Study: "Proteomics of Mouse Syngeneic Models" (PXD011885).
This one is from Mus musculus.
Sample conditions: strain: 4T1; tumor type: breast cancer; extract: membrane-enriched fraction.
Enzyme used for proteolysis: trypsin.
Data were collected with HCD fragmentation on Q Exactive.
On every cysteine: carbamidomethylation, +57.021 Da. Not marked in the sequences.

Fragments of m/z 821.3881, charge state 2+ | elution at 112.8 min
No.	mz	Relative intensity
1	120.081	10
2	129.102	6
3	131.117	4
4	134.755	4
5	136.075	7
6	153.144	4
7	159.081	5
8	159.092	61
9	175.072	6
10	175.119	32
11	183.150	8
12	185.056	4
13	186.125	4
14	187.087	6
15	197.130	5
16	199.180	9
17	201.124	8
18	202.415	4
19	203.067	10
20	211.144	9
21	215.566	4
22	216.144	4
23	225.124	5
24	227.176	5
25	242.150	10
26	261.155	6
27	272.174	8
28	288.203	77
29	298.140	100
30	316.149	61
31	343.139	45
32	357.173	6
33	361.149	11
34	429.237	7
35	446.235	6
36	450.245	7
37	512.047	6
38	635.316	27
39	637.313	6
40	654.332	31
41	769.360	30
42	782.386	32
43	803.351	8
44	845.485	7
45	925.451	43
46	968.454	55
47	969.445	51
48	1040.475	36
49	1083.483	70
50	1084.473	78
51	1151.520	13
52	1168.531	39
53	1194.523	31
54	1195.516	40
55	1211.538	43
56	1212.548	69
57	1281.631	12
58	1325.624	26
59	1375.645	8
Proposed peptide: SSWLQDGVDGFQFR (firm)
Calculated monoisotopic mass: 1640.7583 Da | Intensity explained: 29% | Cleavages seen: 9 of 13 | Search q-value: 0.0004 | Precursor neutral mass: 1640.762 Da | Specificity: one end was not made by the enzyme | Stretches of unproven order: G7-V8, G10-F11, Q12-F13
Matched peaks:
- y1+, 175.119
- y3+, 450.245
- y5+, 654.332
- y6+, 769.360
- y8+, 925.451
- y9+, 1040.475
- y10+, 1168.531
- y11+, 1281.631
- b2+, 175.072
- b3+, 361.149
- y5-NH3+, 637.313
- y10-NH3+, 1151.520
- b3-H2O+, 343.139
- internal LQD, 357.173
- immonium F, 120.081
- immonium W, 159.092